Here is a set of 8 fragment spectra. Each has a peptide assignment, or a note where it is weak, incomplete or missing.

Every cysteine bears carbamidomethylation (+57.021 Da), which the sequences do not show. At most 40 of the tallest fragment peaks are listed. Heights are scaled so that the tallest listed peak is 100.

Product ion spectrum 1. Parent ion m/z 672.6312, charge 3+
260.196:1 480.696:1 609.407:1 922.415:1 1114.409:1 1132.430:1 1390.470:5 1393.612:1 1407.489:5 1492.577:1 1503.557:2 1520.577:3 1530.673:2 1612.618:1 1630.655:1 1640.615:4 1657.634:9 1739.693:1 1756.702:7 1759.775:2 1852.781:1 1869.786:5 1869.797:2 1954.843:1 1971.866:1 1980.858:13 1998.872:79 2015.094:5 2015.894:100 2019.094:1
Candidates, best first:
- QQTQHAVEGDCDIHVLK with a calcium ion in place of two protons (+37.947 Da) (unlocalised) (very likely)
Organism: Bos taurus
Fragment matches: 260.196: y2, 609.407: y5, 1393.612: y12, 1530.673: y13, 1759.775: y15, 480.696: b8^2, 1132.430: b10, 1407.489: b12, 1520.577: b13, 1657.634: b14, 1756.702: b15, 1869.786: b16, 1390.470: b12-17, 1503.557: b13-17, 1640.615: b14-17, 1492.577: a13, 2015.894: parent

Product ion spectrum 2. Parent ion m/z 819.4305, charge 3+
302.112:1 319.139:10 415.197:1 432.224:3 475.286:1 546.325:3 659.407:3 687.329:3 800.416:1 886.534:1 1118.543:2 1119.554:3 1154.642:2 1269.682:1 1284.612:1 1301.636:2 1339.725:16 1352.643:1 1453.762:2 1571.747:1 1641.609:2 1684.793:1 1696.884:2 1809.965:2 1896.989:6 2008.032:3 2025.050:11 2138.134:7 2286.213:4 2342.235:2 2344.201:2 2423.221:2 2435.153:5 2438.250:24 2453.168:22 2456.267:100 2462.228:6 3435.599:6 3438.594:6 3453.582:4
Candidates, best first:
- NGFIQSLKDDPSQS(-18.01)ANLLAEAKK (toss-up)
- NGFIQSLKDDPS(-18.01)QSANLLAEAKK (long shot)
Organism: Staphylococcus aureus
Fragment matches under the best match: 475.286: y4, 546.325: y5, 659.407: y6, 886.534: y8, 1154.642: y11, 1453.762: y14, 1696.884: y16, 1809.965: y17, 1896.989: y18, 2025.050: y19, 2138.134: y20, 2342.235: y22, 319.139: b3, 432.224: b4, 1118.543: b10, 1684.793: b16, 2008.032: y19-17, 302.112: b3-17, 415.197: b4-17, 1284.612: b12-18, 2456.267: parent

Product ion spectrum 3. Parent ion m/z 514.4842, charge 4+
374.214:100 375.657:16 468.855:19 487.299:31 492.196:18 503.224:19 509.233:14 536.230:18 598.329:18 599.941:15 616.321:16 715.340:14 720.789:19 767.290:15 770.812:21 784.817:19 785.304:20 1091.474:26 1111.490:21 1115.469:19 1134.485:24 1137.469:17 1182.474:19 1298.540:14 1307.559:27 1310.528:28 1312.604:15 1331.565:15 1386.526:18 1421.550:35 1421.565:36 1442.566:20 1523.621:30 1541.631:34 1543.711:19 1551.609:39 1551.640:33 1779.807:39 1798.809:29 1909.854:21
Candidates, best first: no peptide assigned

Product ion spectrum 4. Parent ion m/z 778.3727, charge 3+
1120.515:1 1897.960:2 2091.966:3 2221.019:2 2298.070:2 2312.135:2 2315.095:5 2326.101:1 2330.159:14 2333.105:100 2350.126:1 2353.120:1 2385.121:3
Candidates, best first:
- IQEIIEQLDVTTSEYEKEK, carrying a calcium ion in place of two protons (+37.947 Da) at an undetermined site (toss-up)
Fragment matches: 2091.966: y17, 1120.515: b9, 2333.105: parent

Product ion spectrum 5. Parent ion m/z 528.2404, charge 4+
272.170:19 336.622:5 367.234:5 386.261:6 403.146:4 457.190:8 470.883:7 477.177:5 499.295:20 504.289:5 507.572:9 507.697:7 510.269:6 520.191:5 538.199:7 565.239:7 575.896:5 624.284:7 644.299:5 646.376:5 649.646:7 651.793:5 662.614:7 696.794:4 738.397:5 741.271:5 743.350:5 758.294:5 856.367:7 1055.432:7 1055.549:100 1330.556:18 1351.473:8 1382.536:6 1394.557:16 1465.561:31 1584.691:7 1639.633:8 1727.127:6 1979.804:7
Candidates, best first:
- ICHQIEYYFGDFNLPR with a potassium ion in place of a proton (+37.956 Da); the site is not settled (toss-up)
Fragment matches: 272.170: y2, 499.295: y4, 646.376: y5, 1979.804: y15-17

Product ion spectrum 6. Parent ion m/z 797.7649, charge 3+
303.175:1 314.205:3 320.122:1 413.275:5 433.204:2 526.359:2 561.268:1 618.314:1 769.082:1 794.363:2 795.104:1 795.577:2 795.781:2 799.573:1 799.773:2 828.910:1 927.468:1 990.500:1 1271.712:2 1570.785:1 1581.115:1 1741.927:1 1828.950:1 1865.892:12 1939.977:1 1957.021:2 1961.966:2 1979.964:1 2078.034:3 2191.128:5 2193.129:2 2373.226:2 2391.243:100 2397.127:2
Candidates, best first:
- SLLVIPNTLAVNAAQDSTDLVAK with a potassium ion in place of a proton (+37.956 Da); the site is not settled (toss-up)
Fragment matches: 1865.892: y18, 2078.034: y20, 2191.128: y21, 314.205: b3, 413.275: b4, 526.359: b5, 1961.966: b19, 2391.243: parent

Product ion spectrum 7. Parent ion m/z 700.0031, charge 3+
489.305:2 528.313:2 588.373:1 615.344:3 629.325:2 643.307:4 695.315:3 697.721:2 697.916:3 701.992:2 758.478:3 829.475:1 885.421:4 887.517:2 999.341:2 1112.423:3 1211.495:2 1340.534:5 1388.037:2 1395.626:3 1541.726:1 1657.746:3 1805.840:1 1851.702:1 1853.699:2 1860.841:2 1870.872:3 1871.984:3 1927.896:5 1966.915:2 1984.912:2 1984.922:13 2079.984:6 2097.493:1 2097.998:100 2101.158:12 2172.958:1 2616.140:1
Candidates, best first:
- LGGTIDDCELVEGLVLTQK with a calcium ion in place of two protons (+37.947 Da) (unlocalised) (very likely)
Organism: Homo sapiens
Fragment matches: 489.305: y4, 588.373: y5, 758.478: y7, 887.517: y8, 1541.726: y13, 885.421: y15^2, 1870.872: y16, 1927.896: y17, 643.307: y17^3, 1984.922: y18, 999.341: b9, 1112.423: b10, 1211.495: b11, 1340.534: b12, 1966.915: y18-18, 1805.840: b17-18, 2097.998: parent

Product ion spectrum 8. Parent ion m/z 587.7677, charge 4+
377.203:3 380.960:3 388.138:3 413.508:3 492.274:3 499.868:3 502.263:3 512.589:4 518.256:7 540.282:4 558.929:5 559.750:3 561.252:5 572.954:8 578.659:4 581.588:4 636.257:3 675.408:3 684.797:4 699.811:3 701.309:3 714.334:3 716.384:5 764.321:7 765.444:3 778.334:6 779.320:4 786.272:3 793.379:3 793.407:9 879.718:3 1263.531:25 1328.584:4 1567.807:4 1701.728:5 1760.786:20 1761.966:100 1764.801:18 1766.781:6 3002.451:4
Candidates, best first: unknown

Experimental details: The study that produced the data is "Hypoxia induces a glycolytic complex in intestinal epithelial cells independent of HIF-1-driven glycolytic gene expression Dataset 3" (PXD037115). Source organism: Homo sapiens. Proteolysis: trypsin. Mass spectrometer used: Q Exactive. The software merged each recognised isotope cluster into one peak at charge 1.